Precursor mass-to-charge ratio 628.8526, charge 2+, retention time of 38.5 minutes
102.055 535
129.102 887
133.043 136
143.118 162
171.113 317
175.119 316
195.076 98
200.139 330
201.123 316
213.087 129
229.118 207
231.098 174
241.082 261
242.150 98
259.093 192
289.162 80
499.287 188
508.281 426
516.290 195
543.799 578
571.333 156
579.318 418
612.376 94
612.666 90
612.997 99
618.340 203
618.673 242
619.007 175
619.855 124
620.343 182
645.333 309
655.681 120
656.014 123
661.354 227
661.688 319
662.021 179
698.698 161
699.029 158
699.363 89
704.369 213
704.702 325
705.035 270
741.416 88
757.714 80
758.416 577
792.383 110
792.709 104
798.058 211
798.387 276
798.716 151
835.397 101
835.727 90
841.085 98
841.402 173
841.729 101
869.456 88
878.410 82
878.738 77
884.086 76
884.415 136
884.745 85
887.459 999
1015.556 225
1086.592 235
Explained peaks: 102.06 is imm. E, 143.12 is a2+, 171.11 is b2+, 175.12 is y1+, 200.14 is internal AK, 242.15 is b3+, 289.16 is y2+, 499.29 is b5+, 508.28 is y8++, 516.29 is y4+, 543.80 is y9++, 579.32 is y10++, 612.38 is b6+, 620.34 is parent-NH3++, 645.33 is y5+, 741.42 is b7+, 758.42 is y6+, 887.46 is y7+, 1015.56 is y8+, 1086.59 is y9+
Sequence: VAAKELEQVNR 0.99
Modified residues: none
Molecular formula: C53H93N17O18
Calculated mass: 1255.6884 Da
Precursor mass error: +1.7 ppm
Cleavages seen: 9 of 10
Neutral mass: 1255.691 Da
Order not shown by the fragments: Q8-V9

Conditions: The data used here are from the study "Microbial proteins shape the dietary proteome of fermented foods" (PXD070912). The sample: material: tempeh; extract: SDS lysate, S-Trap tryptic peptides. Protein digestion was performed with trypsin. The instrument in this experiment was Orbitrap Exploris 480; ions were fragmented by HCD.